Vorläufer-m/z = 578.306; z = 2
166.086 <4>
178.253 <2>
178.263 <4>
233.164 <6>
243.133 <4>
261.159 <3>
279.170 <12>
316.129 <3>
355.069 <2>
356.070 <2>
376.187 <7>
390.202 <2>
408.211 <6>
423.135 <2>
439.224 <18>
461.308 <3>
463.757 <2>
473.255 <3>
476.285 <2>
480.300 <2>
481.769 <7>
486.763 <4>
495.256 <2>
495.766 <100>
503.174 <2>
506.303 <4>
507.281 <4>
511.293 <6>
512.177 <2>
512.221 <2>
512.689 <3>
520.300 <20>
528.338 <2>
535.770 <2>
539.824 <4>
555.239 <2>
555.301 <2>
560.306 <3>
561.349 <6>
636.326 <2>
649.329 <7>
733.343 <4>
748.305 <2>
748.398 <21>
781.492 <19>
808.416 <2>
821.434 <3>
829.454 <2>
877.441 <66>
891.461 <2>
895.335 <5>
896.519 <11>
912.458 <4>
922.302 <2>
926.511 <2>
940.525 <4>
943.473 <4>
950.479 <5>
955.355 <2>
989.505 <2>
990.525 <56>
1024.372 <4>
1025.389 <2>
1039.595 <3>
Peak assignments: y1 +F at 166.086, y2 +L at 279.170, y3 +E at 408.211, y4 +V at 507.281, y5 +E at 636.326, b5 at 649.329, b6 +V at 748.398, b7 +E at 877.441, b7(2+) at 439.224, b8 +L at 990.525, b8(2+) at 495.766, y2-18 at 261.159, y3-18 at 390.202, b8-18(2+) at 486.763, internal EL at 243.133
Likeliest peptide: RTYVEVELF - confident, 99%
PTMs: none
Share of listed intensity explained: 62%
Residues whose order the peaks leave open: R1-V4

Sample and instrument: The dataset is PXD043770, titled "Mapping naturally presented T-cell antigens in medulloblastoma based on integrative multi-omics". Sample species: Homo sapiens. Sample details: material: brain tumor tissue; clinical group: medulloblastoma; extract: HLA class I immunoprecipitation (W6/32). Take into account that no protease digestion was applied to these peptides. Acquisition details: instrument Orbitrap Fusion Lumos, fragmentation CID.